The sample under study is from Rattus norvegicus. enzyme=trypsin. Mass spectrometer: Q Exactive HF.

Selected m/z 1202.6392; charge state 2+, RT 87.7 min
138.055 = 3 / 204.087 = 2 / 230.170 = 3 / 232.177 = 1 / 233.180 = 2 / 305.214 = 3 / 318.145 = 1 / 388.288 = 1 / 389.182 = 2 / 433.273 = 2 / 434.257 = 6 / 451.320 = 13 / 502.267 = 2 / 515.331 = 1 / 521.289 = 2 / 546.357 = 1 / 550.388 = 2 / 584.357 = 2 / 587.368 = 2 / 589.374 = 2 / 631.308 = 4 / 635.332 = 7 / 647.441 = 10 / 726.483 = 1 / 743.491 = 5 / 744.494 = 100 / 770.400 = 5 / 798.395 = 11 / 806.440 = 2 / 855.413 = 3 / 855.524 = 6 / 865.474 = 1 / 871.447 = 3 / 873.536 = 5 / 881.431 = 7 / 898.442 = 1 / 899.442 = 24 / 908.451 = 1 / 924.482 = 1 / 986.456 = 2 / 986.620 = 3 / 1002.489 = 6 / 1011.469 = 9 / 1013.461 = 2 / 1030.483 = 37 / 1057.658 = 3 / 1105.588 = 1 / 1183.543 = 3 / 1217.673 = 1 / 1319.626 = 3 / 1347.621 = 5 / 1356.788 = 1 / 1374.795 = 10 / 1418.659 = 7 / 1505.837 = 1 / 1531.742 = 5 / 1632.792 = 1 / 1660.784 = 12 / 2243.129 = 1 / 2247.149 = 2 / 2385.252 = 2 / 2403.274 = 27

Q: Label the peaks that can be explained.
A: y1 +K(tmtpro) at 451.320, y2 +V at 550.388, y3 +P at 647.441, y4 +P at 744.494, y5 +E at 873.536, y6 +L at 986.620, y7 +A at 1057.658, y10 +PGY at 1374.795, y11 +M at 1505.837, b1 +(tmtpro)-E at 434.257, b2 +S at 521.289, b3 +N at 635.332, b4 +Y at 798.395, b5 +T at 899.442, b6 +M at 1030.483, b9 +PGY at 1347.621, b10 +A at 1418.659, b11 +L at 1531.742, b12 +E at 1660.784, y4-H2O at 726.483, y5-H2O at 855.524, y10-H2O at 1356.788, b5-H2O at 881.431, b6-NH3 at 1013.461, a4 at 770.400, a5 at 871.447, a6 at 1002.489, a9 at 1319.626, a12 at 1632.792, PGY internal at 318.145, PGYA internal at 389.182, PGYAL internal at 502.267, PGYALE internal at 631.308, whole tag at 305.214

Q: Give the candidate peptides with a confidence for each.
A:
#1 (tmtpro)-ESNYTMPGYALEPPVK(tmtpro) (confidence 99%)

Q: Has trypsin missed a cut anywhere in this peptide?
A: None.